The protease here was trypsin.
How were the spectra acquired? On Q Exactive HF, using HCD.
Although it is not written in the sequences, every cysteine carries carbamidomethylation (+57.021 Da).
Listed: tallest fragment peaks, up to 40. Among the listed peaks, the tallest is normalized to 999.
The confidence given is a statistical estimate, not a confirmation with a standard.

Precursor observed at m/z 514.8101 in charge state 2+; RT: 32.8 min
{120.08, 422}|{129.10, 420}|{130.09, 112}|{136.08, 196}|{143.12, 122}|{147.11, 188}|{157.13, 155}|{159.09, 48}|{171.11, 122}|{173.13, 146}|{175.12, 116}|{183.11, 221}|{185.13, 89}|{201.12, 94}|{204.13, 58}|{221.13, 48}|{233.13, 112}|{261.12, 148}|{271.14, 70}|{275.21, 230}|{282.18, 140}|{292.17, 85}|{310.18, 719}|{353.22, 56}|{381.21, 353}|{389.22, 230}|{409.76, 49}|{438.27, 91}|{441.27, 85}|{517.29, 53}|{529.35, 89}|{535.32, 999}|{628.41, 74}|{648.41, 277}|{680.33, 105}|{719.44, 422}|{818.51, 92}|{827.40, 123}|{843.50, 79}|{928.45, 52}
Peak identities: 147.11 = y1 +K, 275.21 = y2 +K, 438.27 = y3 +Y, 535.32 = y4 +P, 648.41 = y5 +L, 719.44 = y6 +A, 818.51 = y7 +V, 409.76 = y7²⁺, 310.18 = b3 +(-17.03)-QVV, 381.21 = b4 +A, 129.10 = y1-H2O, 130.09 = y1-NH3, 292.17 = b3-H2O, 183.11 = a2, 282.18 = a3, 353.22 = a4, 143.12 = int. VA-CO, 157.13 = int. AL-CO, 171.11 = int. VA, 185.13 = int. AL, 233.13 = int. PY-CO, 261.12 = int. PY, 389.22 = int. PYK, 136.08 = imm(Y)
Matches:
1) (-17.03)-QVVALPYKK [secure]
Mods: cyclisation to pyroglutamate on the N-terminus | Molecular formula: C50H81N11O12 | Theoretical neutral mass: 1027.6066 Da | Precursor error: -0.9 ppm | Explained intensity: 77% | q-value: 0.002 | Neutral mass: 1027.606 Da